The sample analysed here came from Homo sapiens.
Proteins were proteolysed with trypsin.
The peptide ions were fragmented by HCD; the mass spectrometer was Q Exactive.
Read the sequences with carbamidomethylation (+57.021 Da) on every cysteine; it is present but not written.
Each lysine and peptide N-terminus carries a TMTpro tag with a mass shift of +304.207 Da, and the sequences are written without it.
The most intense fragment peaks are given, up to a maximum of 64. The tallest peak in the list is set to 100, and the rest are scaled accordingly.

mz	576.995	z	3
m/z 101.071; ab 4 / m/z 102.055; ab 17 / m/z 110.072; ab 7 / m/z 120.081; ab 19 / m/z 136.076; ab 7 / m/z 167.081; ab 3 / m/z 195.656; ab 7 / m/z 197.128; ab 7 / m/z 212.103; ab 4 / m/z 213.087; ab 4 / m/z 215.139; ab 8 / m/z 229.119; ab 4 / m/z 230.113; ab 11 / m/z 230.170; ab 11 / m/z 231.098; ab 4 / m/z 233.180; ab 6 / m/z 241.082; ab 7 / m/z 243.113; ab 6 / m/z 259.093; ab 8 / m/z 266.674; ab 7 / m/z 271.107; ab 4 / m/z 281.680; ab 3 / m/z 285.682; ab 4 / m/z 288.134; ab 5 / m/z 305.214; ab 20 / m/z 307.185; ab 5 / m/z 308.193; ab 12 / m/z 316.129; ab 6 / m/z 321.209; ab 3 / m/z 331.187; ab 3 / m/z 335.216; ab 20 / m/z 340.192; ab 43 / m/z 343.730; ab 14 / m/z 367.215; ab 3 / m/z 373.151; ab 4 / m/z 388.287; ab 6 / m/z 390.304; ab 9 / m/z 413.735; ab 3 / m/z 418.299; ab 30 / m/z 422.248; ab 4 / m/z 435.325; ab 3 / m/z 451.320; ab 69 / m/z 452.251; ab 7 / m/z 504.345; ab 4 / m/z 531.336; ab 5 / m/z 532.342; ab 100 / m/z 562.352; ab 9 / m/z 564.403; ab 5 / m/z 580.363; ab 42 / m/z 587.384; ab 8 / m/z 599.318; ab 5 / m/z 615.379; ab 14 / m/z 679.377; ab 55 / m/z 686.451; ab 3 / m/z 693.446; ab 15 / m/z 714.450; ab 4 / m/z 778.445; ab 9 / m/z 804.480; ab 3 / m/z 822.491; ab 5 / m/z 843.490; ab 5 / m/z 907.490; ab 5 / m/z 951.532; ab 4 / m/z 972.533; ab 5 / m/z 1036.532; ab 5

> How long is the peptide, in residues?
Number of residues: 9.

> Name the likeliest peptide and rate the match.
INM[+15.9949]VEELEK
Conf.: 0.99

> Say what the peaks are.
b2 (532.342), y1 (451.320), b3 (679.377), y2 (580.363), b1 (418.299), tag ion (305.214), imm E (102.055), y3 (693.446), b3-CH4SO (615.379), a1 (390.304), y2-H2O (562.352), b4 (778.445), internal EE (259.093), internal EE-H2O (241.082), b5-CH4SO (843.490), y4 (822.491), y7^2+ (599.318), b6 (1036.532), b6-CH4SO (972.533), b5 (907.490), b4-CH4SO (714.450), internal EE-CO (231.098), a2 (504.345), y5 (951.532), internal VE (229.119), y4-H2O (804.480), y2-H2O^2+ (281.680)

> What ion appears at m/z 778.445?
The ion b4 accounts for m/z 778.445: the first 4 residues (INMV), charge 1+.

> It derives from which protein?
Lysine--tRNA ligase (KARS1, Q15046), residues 394 to 402.

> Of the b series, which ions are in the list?
b1, b2, b3, b4, b5 and b6.

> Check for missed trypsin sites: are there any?
Zero.